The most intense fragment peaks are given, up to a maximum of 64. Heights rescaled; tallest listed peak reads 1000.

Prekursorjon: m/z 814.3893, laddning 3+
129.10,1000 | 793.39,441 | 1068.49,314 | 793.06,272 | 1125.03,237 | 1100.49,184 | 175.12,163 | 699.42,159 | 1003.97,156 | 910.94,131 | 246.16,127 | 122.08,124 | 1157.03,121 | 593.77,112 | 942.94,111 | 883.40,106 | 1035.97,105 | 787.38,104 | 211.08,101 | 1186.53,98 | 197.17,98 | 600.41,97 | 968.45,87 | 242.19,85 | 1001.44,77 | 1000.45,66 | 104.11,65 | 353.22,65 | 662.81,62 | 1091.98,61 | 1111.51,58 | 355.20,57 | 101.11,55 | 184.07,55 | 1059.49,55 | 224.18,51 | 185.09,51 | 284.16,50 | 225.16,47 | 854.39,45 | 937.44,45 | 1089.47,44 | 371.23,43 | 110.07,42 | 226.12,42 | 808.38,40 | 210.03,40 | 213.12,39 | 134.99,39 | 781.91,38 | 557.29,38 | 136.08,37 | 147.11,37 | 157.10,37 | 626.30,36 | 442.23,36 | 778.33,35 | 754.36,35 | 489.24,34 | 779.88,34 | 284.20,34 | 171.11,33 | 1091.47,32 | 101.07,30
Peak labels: 175.12 [y(1)] | 246.16 [y(2)] | 489.24 [y(4)] | 626.30 [y(5)] | 754.36 [y(6)] | 883.40 [y(7)] | 1111.51 [y(9)] | 942.94 [y(16)++] | 1000.45 [y(17)++] | 1035.97 [y(18)++] | 1100.49 [y(19)++] | 1157.03 [y(20)++] | 242.19 [b(2)] | 371.23 [b(3)] | 557.29 [b(5)] | 779.88 [b(14)++] | 910.94 [y(16)-CH4SO++] | 1003.97 [y(18)-CH4SO++] | 1068.49 [y(19)-CH4SO++] | 1091.47 [y(19)-H2O++] | 1125.03 [y(20)-CH4SO++] | 224.18 [b(2)-H2O] | 225.16 [b(2)-NH3] | 353.22 [b(3)-H2O] | 213.12 [b(4)-NH3++] | 968.45 [b(17)-NH3++] | 101.11 [a(1)] | 793.06 [precursor-CH4SO+++] | 808.38 [precursor-H2O+++] | 101.07 [Q immonium] | 110.07 [H immonium] | 793.39 [precursor-CH4SO+++ iso1] | 1091.98 [y(19)-H2O++ iso1]
Top candidate: KLEADINAM(ox)RGDLDEQHNEAR, probability 99%
Formula: C98H161N33O38S | Bonds covered: 12 of 20 | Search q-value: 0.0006 | Neutral mass: 2440.146 Da

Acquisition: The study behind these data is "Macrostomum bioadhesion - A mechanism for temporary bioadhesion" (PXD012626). Source species: Macrostomum lignano. Proteins were digested with trypsin. For these measurements the instrument was Q Exactive and fragmentation was done by HCD.